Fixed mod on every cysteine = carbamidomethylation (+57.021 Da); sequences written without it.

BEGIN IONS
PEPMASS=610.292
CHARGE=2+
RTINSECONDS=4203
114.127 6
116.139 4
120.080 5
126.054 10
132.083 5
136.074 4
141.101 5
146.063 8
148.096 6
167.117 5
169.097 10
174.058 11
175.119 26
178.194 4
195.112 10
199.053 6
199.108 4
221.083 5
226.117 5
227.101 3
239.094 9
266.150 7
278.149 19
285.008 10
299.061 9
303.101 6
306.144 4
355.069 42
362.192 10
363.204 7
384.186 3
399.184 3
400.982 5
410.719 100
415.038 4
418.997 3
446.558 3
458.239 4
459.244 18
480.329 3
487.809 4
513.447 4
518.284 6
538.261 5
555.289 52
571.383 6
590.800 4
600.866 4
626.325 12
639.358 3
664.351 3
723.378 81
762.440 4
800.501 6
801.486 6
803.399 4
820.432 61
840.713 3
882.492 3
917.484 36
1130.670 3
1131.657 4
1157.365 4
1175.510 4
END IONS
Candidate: [Acetyl]-MEPPPAPGPER
Certainty: 99%
Mods: acetylation on the N-terminus | Theoretical neutral mass: 1218.5703 Da | Bond coverage: 8 of 10 | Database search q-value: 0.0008 | Taxon: Mus musculus | Neutral mass: 1218.569 Da | Order not shown by the fragments: G8-E10
Fragment matches: internal-PA-CO at 141.101, a1 at 146.063, internal-PP-CO at 167.117, internal-PA at 169.097, b1 at 174.058, y1 at 175.119, internal-PP at 195.112, internal-EP-CO at 199.108, internal-APG at 226.117, internal-EP at 227.101, internal-PPA at 266.150, y5²⁺ at 278.149, b2 at 303.101, y7²⁺ at 362.192, internal-PPPA at 363.204, y3-NH3 at 384.186, y8²⁺ at 410.719, y4 at 458.239, y9²⁺ at 459.244, y5-NH3 at 538.261, y5 at 555.289, y6 at 626.325, y7 at 723.378, y8-NH3 at 803.399, y8 at 820.432, y9 at 917.484

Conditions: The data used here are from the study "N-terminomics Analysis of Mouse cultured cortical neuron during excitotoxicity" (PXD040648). organism=Mus musculus. Experimental condition: strain: C57BL/6; material: primary cortical neurons (embryonic, 7 days in vitro); medium: neurobasal medium with B27; extract: N-terminal peptide enrichment (TAILS); fraction: fraction 1. Proteins were subjected to digestion with trypsin. MS2 spectra: HCD, acquired on LTQ Orbitrap.